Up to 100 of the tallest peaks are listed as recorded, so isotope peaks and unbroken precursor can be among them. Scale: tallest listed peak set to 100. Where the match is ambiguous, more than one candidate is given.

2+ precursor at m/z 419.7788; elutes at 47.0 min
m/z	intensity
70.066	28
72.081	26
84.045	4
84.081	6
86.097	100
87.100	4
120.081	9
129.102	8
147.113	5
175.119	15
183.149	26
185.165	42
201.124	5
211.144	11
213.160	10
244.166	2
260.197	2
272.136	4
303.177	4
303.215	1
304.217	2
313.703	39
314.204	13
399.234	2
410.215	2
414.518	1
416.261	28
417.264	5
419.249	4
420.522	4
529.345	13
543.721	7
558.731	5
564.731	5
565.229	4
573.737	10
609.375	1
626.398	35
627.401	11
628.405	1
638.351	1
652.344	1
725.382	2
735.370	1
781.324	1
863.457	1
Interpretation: VLPIIQR
P(correct): 0.99
Other possibilities: none in contention
Modifications: none | Formula: C39H71N11O9 | Theoretical neutral mass: 837.5436 Da | Precursor error: -0.7 ppm | Intensity explained: 82% | Bond coverage: 5 of 6 | Protein match: Histone-lysine N-methyltransferase SETD2 (Setd2, E9Q5F9) | Protein's organism: Mus musculus | Observed mass: 837.543 Da | Stretches of unproven order: V1-L2
Ion assignments: 175.119 y1, 303.177 y2, 416.261 y3, 529.345 y4, 626.398 y5, 313.703 y5(2+), 213.160 b2, 399.234 y3-NH3, 609.375 y5-NH3, 185.165 a2, 183.149 int. LP-CO, 211.144 int. LP, 70.066 immonium P, 72.081 immonium V, 84.045 immonium Q-NH3, 86.097 immonium L/I, 87.100 immonium L/I+i, 314.204 y5(2+)+i, 417.264 y3+i, 627.401 y5+i, 628.405 y5+2i

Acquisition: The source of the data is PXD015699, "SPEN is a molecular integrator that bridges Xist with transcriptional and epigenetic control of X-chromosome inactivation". The sample comes from Mus musculus. The study asks how the Xist-binding protein SPEN mediates gene silencing during X-chromosome loss of activity in mouse embryos and embryonic stem cells. Proteomics after GFP-trap pull-down from nuclear extracts was used to identify protein partners of SPEN's SPOC domain. Sample details: material: nuclear extract; extract: GFP-trap immunoprecipitate. Proteolytic enzyme: trypsin. MS/MS on Q Exactive HF-X, fragmentation by HCD.